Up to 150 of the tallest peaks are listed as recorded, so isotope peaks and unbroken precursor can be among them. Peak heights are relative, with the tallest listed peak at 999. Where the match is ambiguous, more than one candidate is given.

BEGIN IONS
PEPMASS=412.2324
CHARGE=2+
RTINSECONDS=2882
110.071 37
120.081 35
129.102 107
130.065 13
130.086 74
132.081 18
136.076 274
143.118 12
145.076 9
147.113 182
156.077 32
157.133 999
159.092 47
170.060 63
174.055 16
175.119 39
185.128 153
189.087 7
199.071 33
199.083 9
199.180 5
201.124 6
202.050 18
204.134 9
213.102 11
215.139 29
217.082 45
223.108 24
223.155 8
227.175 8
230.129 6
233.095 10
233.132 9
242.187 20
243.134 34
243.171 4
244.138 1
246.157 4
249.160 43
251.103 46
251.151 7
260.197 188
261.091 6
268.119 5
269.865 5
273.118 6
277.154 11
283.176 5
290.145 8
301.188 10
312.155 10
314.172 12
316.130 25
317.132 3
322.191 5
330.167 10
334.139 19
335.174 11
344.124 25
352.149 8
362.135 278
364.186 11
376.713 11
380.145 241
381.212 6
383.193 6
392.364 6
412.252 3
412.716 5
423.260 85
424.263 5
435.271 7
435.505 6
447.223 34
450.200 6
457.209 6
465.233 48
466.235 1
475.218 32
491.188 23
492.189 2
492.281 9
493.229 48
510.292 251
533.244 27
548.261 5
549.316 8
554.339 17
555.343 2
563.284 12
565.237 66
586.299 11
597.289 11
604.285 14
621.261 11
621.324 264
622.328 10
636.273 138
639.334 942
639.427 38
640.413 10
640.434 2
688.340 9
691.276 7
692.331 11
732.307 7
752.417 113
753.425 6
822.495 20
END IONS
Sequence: AIESYIK
Chance of being right: 99%
Modifications: none; Molecular formula: C38H62N8O12; Monoisotopic mass: 822.4487 Da; Precursor mass error: +1.9 ppm; Explained intensity: 79%; Backbone bonds with an ion: 6 of 6; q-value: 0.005; Residues the ladder does not order: none
Fragment matches: 129.102 is y1-H2O; 130.086 is y1-NH3; 136.076 is imm Y; 147.113 is y1; 157.133 is a2; 185.128 is b2; 189.087 is ES-CO internal; 199.071 is ES-H2O internal; 215.139 is IE-CO internal; 217.082 is ES internal; 223.108 is SY-CO internal; 242.187 is y2-H2O; 243.134 is IE internal; 243.171 is y2-NH3; 244.138 is IE internal iso1; 249.160 is YI-CO internal; 251.103 is SY internal; 260.197 is y2; 277.154 is YI internal; 312.155 is IES-H2O internal; 314.172 is b3; 330.167 is IES internal; 362.135 is ESY-H2O internal; 364.186 is SYI internal; 376.713 is y6(2+); 380.145 is ESY internal; 383.193 is b4-H2O; 423.260 is y3; 424.263 is y3 iso1; 492.281 is y4-H2O; 493.229 is IESY internal; 510.292 is y4; 621.324 is y5-H2O; 622.328 is y5-H2O iso1; 639.334 is y5; 752.417 is y6; 753.425 is y6 iso1

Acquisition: Cleaved with trypsin. The instrument was Orbitrap Exploris 480.